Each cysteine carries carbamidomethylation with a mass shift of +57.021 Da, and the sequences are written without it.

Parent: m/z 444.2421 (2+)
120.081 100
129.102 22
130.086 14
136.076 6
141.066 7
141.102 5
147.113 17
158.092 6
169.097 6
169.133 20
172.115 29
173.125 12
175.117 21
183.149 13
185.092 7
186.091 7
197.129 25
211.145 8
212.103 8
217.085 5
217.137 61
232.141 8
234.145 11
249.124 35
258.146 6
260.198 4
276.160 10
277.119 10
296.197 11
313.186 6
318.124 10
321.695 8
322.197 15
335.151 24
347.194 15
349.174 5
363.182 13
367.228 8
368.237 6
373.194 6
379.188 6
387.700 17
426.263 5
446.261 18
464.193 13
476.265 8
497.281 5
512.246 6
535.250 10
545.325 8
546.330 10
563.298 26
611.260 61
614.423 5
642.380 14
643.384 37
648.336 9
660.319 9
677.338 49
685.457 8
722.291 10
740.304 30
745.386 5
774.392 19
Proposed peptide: LPNSLMGR (almost certain)
Elemental formula: C37H66N12O11S | Monoisotopic mass: 886.4695 Da | Mass error: +0.2 ppm | Share of listed intensity explained: 20% | Source protein: 2-hydroxyacyl-CoA lyase 2 (Ilvbl, Q8BU33) | Protein positions: 228-235
Identified fragments: y6 (677.338), y5 (563.298), y1 (175.117), y7 (774.392), y7²⁺ (387.700), a2 (183.149), y3 (363.182), y6-NH3 (660.319), y2 (232.141), y4 (476.265), b2 (211.145), y7-NH3²⁺ (379.188), y1-NH3 (158.092)

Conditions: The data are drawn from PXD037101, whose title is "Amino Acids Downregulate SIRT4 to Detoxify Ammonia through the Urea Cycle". The origin of the sample is Mus musculus. Sample details: material: liver; extract: carbamyl-lysine peptide immunoenrichment. Digestion: trypsin. Measured on Orbitrap Fusion Lumos (HCD).